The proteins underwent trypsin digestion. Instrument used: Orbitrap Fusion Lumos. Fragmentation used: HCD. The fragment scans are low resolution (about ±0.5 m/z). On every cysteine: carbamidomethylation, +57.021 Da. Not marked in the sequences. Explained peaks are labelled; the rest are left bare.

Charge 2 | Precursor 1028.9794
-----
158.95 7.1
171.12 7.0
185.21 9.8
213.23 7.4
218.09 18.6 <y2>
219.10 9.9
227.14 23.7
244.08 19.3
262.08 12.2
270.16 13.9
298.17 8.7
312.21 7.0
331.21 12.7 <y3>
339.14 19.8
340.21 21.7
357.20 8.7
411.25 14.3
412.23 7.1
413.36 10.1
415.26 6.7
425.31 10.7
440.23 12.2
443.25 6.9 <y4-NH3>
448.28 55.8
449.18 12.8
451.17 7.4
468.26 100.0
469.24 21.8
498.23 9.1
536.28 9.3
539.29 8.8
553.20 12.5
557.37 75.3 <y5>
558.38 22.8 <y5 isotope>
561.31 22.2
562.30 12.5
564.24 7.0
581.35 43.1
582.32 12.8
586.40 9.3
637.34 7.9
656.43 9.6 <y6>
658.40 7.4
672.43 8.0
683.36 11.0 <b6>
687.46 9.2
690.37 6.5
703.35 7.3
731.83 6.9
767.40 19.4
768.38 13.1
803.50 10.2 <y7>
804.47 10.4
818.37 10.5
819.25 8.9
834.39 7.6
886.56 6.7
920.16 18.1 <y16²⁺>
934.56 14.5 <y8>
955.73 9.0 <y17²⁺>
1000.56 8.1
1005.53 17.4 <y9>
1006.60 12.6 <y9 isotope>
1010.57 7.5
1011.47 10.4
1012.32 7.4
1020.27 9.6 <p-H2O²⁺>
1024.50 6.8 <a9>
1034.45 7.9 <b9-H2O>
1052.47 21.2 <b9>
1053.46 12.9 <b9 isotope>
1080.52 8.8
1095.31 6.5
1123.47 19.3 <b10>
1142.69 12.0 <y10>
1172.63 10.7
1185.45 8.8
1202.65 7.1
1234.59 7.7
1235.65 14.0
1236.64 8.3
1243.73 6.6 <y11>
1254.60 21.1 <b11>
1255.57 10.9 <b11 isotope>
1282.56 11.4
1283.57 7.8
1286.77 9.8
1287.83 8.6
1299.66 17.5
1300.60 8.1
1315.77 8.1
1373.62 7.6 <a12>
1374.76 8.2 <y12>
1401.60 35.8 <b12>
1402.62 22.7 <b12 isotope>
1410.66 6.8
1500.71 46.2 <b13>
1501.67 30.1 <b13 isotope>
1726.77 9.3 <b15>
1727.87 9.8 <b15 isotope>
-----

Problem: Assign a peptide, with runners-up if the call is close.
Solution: FASDFDMTHAMFVPEIAK 99%

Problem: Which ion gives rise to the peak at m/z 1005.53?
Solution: For m/z 1005.53, the assignment is y9: the last 9 residues (AMFVPEIAK), charge 1+.

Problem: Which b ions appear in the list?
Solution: b6, b9, b10, b11, b12, b13 and b15.

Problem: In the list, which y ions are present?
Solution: y2, y3, y5, y6, y7, y8, y9, y10, y11, y12, y16 and y17.